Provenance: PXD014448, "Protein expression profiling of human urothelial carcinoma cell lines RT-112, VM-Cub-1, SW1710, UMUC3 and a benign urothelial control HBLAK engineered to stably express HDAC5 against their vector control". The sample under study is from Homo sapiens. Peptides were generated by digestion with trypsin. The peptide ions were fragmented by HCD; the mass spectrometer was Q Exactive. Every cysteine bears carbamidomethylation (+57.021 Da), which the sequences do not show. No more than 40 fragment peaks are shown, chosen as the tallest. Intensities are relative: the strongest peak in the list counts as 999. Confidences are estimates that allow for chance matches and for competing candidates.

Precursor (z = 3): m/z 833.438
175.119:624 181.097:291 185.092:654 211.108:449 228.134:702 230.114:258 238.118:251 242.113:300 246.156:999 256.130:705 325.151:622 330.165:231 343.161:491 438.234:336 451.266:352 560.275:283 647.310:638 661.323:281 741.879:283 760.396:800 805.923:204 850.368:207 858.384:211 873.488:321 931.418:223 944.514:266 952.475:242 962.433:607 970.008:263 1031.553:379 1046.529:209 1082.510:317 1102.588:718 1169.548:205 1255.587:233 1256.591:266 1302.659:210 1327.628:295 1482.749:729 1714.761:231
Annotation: nothing assigned
Top candidate: unassigned
Precursor neutral mass: 2497.292 Da